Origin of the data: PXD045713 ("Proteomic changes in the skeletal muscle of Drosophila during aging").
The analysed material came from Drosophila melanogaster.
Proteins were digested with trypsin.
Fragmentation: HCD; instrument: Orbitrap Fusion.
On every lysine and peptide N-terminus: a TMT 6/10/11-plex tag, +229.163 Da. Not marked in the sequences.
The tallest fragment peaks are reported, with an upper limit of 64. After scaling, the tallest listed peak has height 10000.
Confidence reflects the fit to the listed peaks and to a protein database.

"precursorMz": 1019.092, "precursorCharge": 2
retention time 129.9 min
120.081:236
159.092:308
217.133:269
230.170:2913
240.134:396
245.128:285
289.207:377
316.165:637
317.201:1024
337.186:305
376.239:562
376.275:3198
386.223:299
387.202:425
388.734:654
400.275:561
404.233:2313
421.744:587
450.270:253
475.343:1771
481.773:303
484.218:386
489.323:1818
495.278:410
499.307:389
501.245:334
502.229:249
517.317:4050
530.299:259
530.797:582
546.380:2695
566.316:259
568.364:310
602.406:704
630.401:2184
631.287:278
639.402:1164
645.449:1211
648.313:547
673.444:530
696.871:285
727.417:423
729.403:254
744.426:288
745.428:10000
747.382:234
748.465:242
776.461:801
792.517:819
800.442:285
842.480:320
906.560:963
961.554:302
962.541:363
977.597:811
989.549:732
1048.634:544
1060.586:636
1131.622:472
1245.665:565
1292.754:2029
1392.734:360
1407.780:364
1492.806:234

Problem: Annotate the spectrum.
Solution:
- y1 +K, 376.28
- y2 +V, 475.34
- y3 +A, 546.38
- y4 +V, 645.45
- y5 +F, 792.52
- y6 +N, 906.56
- y7 +A, 977.60
- y8 +A, 1048.63
- y10 +PF, 1292.75
- y11 +D, 1407.78
- b1 +S, 317.20
- b2 +S, 404.23
- b3 +L, 517.32
- b4 +I, 630.40
- b5 +D, 745.43
- b6 +P, 842.48
- b7 +F, 989.55
- b8 +A, 1060.59
- b9 +A, 1131.62
- b10 +N, 1245.67
- b11 +F, 1392.73
- b2-H2O, 386.22
- b3-H2O, 499.31
- b5-H2O, 727.42
- a1, 289.21
- a2, 376.24
- a3, 489.32
- a4, 602.41
- a7, 961.55
- internal PF-CO, 217.13
- internal PF, 245.13
- internal PFA, 316.17
- internal PFAA, 387.20
- internal PFAAN, 501.25
- internal PFAANF, 648.31
- immonium F, 120.08
- cleaved tag, 230.17

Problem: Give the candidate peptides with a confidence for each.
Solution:
* SSLIDPFAANFVAVK [high, 99%]

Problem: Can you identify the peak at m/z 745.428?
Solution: The peak at m/z 745.428 is b5: the first 5 residues (SSLID), charge 1+.

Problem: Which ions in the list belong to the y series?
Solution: y1, y2, y3, y4, y5, y6, y7, y8, y10 and y11.